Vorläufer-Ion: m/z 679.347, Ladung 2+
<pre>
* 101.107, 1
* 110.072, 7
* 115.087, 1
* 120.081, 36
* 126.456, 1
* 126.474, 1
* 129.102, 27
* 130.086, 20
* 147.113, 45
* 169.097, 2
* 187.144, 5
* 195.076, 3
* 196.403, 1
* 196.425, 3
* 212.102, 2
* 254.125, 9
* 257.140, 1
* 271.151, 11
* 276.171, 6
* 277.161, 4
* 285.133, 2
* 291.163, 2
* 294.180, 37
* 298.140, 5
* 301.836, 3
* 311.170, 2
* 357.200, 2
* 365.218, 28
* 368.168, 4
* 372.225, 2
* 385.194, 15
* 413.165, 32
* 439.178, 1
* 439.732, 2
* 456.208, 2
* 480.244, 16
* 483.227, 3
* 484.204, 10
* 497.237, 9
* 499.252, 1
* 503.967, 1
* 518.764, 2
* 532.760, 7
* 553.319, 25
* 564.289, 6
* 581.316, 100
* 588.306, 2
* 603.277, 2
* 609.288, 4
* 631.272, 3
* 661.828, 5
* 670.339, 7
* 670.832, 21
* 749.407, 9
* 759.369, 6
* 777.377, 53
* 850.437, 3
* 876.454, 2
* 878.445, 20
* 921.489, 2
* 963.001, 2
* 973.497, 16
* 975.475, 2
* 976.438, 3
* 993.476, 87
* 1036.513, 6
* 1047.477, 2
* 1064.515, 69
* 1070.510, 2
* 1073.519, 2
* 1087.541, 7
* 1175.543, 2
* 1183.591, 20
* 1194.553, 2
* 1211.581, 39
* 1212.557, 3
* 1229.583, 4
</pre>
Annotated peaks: y1 +K 147.113; y2 +F 294.180; y3 +A 365.218; y4 +D 480.244; y5 +E 609.288; y7 +PA 777.377; y8 +V 876.454; y9 +P 973.497; y10 +N 1087.541; b2 +NR 271.151; b3 +N 385.194; b5 +PV 581.316; b7 +PA 749.407; b8 +E 878.445; b8²⁺ 439.732; b9 +D 993.476; b9²⁺ 497.237; b10 +A 1064.515; b10²⁺ 532.760; b11 +F 1211.581; y1-H2O 129.102; y1-NH3 130.086; y2-H2O 276.171; y7-H2O 759.369; y10-NH3 1070.510; b2-NH3 254.125; b3-NH3 368.168; b5-NH3 564.289; b9-H2O 975.475; b9-NH3 976.438; b10-NH3 1047.477; b11-NH3 1194.553; a3 357.200; a5 553.319; a10 1036.513; a11 1183.591; p-H2O²⁺ 670.339; p-NH3²⁺ 670.832; PA internal 169.097; NP internal 212.102; PAE internal 298.140; NPV internal 311.170; PAED internal 413.165; PAEDA internal 484.204; PAEDAF internal 631.272; imm. K 101.107; imm. F 120.081
Top candidate: NRNPVPAEDAFK (0.99)
Modifications: none; Monoisotopic mass: 1356.6786 Da; Intensity explained: 92%; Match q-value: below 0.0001; Source protein: HECT-type E3 ubiquitin transferase (SMACR_06263, A0A8S8ZDN5); Protein positions: 1488-1499; Organism: Sordaria macrospora

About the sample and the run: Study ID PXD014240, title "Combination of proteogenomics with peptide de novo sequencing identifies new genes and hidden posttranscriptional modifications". Species of origin: Sordaria macrospora. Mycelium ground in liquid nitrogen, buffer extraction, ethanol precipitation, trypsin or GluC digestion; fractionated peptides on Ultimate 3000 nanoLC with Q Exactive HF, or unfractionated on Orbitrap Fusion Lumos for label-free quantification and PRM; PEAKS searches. Experimental condition: strain: R19027 (wild type); genotype: wild type; genome: PRJNA391581; material: mycelium; time: 7 days; medium: BMM liquid medium; method: trypsin digestion, pH 8. The protease here was trypsin.